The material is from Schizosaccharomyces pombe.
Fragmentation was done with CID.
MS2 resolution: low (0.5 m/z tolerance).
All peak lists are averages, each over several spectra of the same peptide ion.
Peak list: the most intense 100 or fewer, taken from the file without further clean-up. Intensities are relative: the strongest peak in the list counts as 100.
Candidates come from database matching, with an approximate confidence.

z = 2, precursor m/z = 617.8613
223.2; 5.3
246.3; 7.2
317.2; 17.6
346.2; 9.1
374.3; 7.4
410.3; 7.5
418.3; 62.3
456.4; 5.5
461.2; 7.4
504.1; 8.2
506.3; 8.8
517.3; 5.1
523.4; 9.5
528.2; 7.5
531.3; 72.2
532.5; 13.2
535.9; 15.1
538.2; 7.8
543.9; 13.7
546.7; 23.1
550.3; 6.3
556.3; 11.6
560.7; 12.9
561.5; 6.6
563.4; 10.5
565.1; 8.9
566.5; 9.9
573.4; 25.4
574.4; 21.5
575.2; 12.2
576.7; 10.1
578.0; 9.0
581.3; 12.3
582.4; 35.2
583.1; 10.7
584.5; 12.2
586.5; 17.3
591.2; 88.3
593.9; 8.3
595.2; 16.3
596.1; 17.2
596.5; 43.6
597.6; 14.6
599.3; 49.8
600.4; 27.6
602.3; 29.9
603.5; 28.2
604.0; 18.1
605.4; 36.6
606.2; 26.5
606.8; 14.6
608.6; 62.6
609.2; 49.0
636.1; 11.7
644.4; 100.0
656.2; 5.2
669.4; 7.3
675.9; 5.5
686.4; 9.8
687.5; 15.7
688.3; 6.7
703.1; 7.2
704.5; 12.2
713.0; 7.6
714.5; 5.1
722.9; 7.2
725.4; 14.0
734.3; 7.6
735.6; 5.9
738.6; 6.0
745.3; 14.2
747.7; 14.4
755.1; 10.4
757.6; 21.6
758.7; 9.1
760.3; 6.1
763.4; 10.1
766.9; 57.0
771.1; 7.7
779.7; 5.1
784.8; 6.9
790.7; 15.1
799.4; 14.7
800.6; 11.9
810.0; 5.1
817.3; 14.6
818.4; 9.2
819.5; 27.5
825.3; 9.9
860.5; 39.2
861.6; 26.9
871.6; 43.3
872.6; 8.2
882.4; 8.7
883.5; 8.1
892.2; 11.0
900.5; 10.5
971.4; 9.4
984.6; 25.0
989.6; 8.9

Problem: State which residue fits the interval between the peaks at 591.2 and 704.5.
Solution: Difference 113.3, in line with leucine or isoleucine (L/I) (residue mass 113.1).

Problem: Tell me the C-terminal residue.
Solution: It is arginine (R).

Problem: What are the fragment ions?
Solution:
246.3 y2
317.2 y3
418.3 y4
531.3 y5
644.4 y6
757.6 y7
871.6 y8
984.6 y9
591.2 b5
704.5 b6
989.6 b9
346.2 b3-H2O
461.2 b4-NH3
686.4 b6-H2O
799.4 b7-H2O
900.5 b8-H2O
223.2 a2
608.6 precursor-H2O++
758.7 y7 M+1
872.6 y8 M+1

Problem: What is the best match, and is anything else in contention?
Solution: YSINLLITAAR (confidence 0.99)

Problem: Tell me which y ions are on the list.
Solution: y2, y3, y4, y5, y6, y7, y8 and y9.

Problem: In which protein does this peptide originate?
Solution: Isoleucine--tRNA ligase, mitochondrial (ism1, Q9USL3), residues 857 to 867.

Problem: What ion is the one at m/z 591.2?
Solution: The peak at m/z 591.2 is assigned to b5, which represents the first 5 residues (YSINL), charge 1+.

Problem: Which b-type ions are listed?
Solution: b5, b6 and b9.